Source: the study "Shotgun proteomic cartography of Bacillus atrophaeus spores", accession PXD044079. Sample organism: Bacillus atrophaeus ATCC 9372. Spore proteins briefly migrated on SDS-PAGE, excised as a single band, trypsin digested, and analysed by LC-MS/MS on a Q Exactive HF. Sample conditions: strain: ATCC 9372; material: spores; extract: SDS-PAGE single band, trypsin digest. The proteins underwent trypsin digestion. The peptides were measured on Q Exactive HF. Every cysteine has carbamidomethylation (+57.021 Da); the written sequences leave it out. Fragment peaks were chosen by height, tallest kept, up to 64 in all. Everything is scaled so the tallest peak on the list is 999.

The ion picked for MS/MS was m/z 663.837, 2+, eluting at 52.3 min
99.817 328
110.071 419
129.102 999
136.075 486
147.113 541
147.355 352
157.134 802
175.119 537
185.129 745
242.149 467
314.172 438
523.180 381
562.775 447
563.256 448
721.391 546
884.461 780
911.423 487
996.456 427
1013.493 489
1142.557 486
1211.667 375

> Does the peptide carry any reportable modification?
No modification to report.

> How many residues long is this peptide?
11 amino acid residues.

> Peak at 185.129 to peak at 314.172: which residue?
The spacing of 129.043 matches glutamate (E), whose residue mass is 129.043.

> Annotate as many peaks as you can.
y1	147.113
y6	721.391
y7	884.461
y8	1013.493
y9	1142.557
b2	185.129
b3	314.172
y1-H2O	129.102
y9-H2O^2	562.775
y9-NH3^2	563.256
a2	157.134
imm(Y)	136.075

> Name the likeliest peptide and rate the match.
1. LAEEYGDRFVK, probability 99%

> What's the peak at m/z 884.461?
m/z 884.461 corresponds to y7, i.e. the last 7 residues (YGDRFVK), charge 1+.

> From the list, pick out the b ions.
b2 and b3.